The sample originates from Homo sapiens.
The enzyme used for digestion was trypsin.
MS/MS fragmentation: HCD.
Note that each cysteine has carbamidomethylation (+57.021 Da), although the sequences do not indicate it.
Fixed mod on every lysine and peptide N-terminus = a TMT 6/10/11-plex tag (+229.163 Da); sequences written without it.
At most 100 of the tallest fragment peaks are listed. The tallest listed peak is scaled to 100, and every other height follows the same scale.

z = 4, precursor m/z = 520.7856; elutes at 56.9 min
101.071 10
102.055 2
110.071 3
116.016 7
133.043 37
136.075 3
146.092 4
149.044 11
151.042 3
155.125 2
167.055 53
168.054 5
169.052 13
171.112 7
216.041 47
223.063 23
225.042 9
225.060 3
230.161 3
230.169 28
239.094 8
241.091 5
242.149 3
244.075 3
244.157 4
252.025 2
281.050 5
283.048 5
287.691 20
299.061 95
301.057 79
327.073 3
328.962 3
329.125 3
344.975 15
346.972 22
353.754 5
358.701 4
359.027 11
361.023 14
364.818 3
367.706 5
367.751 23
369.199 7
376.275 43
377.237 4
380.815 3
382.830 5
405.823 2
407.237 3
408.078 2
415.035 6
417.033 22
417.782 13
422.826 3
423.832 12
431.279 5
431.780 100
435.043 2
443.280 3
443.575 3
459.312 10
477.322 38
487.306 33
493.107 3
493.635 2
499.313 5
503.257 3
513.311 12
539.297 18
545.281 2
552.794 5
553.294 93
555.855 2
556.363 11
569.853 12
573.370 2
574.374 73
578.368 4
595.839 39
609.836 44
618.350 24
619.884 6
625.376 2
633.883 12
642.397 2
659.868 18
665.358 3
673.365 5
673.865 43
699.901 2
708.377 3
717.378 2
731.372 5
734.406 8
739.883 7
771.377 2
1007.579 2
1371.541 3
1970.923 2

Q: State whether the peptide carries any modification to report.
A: Yes, namely phosphorylation on Y4.

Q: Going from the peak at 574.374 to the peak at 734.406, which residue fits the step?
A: A residue mass of 160.031, that of cysteine (C) with carbamidomethylation, matches the observed gap of 160.032.

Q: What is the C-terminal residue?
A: Residue: lysine (K).

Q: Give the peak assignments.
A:
- y(1) +K, 376.275
- y(2) +T, 477.322
- y(3) +P, 574.374
- y(3)^2, 287.691
- y(4) +C, 734.406
- y(4)^2, 367.706
- b(1) +F, 377.237
- b(2)^2 +K, 367.751
- b(3)^2 +Q, 431.780
- b(4)^2 +Y[Phospho], 553.294
- b(5)^2 +L, 609.836
- b(6)^2 +Q, 673.865
- y(2)-18, 459.312
- y(2)-18^2, 230.161
- y(3)-18, 556.363
- y(4)-17, 717.378
- y(4)-18^2, 358.701
- b(6)-17^2, 665.358
- Q immonium, 101.071
- C(cam) immonium, 133.043
- Y immonium, 136.075
- Y(ph) immonium, 216.041
- tag ion, 230.169

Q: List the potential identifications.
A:
1. FKQY[Phospho]LQCPTK (0.99)

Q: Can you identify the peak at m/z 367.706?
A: The peak at m/z 367.706 is y(4)^2: the last 4 residues (CPTK), charge 2+.

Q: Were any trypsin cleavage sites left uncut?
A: Missed sites: 1, after K2.